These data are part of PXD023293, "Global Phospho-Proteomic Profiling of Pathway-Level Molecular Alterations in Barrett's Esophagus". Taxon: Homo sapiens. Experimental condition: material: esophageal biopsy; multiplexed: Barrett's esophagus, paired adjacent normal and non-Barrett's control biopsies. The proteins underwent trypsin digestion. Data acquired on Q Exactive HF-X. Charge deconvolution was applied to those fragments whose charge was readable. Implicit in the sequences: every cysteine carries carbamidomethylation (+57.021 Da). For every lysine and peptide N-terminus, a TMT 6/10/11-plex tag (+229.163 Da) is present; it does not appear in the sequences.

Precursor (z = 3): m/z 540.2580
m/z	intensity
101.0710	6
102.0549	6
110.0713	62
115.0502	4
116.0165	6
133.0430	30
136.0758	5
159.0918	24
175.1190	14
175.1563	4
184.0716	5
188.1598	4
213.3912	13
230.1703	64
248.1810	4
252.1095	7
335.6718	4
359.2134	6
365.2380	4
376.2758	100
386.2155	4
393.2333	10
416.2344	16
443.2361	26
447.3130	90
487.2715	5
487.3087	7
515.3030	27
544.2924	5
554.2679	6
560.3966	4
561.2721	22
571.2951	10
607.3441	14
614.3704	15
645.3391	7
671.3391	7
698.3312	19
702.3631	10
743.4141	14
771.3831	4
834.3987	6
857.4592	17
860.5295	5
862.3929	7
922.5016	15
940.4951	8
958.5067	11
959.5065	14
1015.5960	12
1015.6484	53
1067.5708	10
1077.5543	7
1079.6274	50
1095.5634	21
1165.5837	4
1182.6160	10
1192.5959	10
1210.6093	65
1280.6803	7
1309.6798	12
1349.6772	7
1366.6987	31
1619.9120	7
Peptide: EQGTGCWQGPNR (prob. 90%)
Modifications: only the fixed ones | Chemical formula: C64[13C]4H104N21[15N]O22S | Precursor error: +0.1 ppm | Matched intensity: 22% | Bond coverage: 10 of 11 | Organism: Homo sapiens | Precursor neutral mass: 1617.752 Da | Termini: one end was not made by the enzyme | Residues the ladder does not order: P10-N11
Peak labels:
* 101.0710 = imm(Q)
* 102.0549 = imm(E)
* 133.0430 = imm(C(cam))
* 159.0918 = imm(W)
* 175.1190 = y1
* 230.1703 = intact tag
* 359.2134 = b1
* 386.2155 = y3
* 443.2361 = y4
* 487.2715 = b2
* 544.2924 = b3
* 554.2679 = y5-NH3
* 571.2951 = y5
* 645.3391 = b4
* 702.3631 = b5
* 834.3987 = a6
* 862.3929 = b6